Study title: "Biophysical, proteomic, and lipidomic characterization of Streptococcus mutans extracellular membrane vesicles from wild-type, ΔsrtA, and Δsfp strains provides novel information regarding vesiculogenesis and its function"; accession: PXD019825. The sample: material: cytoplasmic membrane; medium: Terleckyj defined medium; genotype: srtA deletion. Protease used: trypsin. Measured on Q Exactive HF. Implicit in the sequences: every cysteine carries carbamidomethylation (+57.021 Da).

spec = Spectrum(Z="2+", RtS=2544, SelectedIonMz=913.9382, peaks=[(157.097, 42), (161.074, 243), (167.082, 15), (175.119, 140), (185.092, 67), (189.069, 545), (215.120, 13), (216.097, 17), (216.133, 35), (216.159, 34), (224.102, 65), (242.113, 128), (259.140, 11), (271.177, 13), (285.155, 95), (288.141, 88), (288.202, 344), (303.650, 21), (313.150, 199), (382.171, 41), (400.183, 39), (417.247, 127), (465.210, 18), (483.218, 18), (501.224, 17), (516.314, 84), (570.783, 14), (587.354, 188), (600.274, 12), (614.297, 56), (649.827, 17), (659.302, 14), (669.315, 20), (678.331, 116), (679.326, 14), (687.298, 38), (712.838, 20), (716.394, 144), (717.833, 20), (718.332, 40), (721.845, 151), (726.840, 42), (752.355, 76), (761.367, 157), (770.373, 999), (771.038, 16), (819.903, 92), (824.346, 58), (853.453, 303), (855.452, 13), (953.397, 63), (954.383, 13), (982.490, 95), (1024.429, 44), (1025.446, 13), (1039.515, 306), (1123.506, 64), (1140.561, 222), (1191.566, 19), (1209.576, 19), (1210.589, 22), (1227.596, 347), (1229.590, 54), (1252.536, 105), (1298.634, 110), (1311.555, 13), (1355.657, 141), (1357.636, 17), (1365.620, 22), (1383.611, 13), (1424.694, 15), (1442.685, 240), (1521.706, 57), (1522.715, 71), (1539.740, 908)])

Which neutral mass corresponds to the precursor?
1825.862 Da [(m/z − 1.00728) × 2].

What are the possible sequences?
GMVPSGASTGEHEAVELR 99%

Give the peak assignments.
| m/z | ion |
|---|---|
| 157.10 | int. PS-CO |
| 161.07 | a2 |
| 167.08 | int. PS-H2O |
| 175.12 | y1 |
| 185.09 | int. PS |
| 189.07 | b2 |
| 216.10 | int. SGA |
| 224.10 | int. PSG-H2O |
| 242.11 | int. PSG |
| 271.18 | y2-NH3 |
| 288.14 | b3 |
| 288.20 | y2 |
| 313.15 | int. PSGA |
| 400.18 | int. PSGAS |
| 417.25 | y3 |
| 516.31 | y4 |
| 570.78 | y10^2 |
| 587.35 | y5 |
| 600.27 | b7 |
| 614.30 | y11^2 |
| 649.83 | y12^2 |
| 678.33 | y13^2 |
| 712.84 | y14-H2O^2 |
| 716.39 | y6 |
| 721.85 | y14^2 |
| 761.37 | y15-H2O^2 |
| 770.37 | y15^2 |
| 819.90 | y16^2 |
| 853.45 | y7 |
| 982.49 | y8 |
| 1039.52 | y9 |
| 1140.56 | y10 |
| 1209.58 | y11-H2O |
| 1210.59 | y11-H2O 13C |
| 1227.60 | y11 |
| 1298.63 | y12 |
| 1311.56 | b14 |
| 1355.66 | y13 |
| 1442.69 | y14 |
| 1522.72 | y15-NH3 |
| 1539.74 | y15 |

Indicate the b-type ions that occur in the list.
b2, b3, b7 and b14.